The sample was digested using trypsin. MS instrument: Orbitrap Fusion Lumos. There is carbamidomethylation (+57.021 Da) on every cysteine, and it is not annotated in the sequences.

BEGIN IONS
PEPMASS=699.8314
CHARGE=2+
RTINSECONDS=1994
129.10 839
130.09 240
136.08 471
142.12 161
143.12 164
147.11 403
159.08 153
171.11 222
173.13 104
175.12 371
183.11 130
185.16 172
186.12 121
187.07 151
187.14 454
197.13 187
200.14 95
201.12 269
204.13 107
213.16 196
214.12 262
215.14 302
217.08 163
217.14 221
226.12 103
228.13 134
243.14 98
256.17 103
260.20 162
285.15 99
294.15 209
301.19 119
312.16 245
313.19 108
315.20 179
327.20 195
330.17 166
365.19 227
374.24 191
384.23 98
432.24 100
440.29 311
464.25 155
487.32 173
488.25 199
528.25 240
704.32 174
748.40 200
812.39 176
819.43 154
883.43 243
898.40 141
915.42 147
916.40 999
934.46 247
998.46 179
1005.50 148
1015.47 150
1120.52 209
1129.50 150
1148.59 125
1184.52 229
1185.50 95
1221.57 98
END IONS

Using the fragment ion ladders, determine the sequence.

At charge 2+, a precursor m/z of 699.8314 gives a neutral mass of 1397.648 Da.

y-ion series, C-terminus onward, starting at 19.018 (water plus a proton):
y1 147.11: +128.09 = K
y2 294.15: +147.04 = M(+15.99)
y3 365.19: +71.04 = A
y4 528.25: +163.06 = Y
y? 812.39: +284.14 = possibly F + H, or Q + R (order not shown)
y? 883.43: +71.04 = A
y? 998.46: +115.03 = D
y? 1184.52: +186.06 = possibly W, or A + D, or E + G (order not shown)
From the end of the y ladder to the whole peptide (MH+): 214.14 = possibly L/I + T (order not shown)

Start at 1.007 (a proton) and follow the b series from the N-terminus:
b2 215.14: +214.13 = possibly L/I + T (order not shown)
b3 330.17: +115.03 = D

Across the two ladders, b 330.17 to the complement of y 998.46: 71.03 = A

Partial sequence: [214.13 Da]DADA[284.14 Da]YAM[+15.9949]K.

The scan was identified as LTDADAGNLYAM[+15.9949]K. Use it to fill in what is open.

214.13 = LT (calculated 214.132)
284.14 = GNL (calculated 284.148)
Peptide mass: 1397.650 Da (calculated).

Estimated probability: 99%
Interpreted peaks: [(147.11, "y1"), (294.15, "y2"), (365.19, "y3"), (528.25, "y4"), (812.39, "y7"), (883.43, "y8"), (998.46, "y9"), (1184.52, "y11"), (215.14, "b2"), (330.17, "b3"), (129.10, "y1-H2O"), (130.09, "y1-NH3"), (301.19, "y3-CH4SO"), (464.25, "y4-CH4SO"), (748.40, "y7-CH4SO"), (819.43, "y8-CH4SO"), (934.46, "y9-CH4SO"), (1005.50, "y10-CH4SO"), (1120.52, "y11-CH4SO"), (1221.57, "y12-CH4SO"), (197.13, "b2-H2O"), (312.16, "b3-H2O"), (187.14, "a2"), (285.15, "GNL internal"), (136.08, "imm. Y")]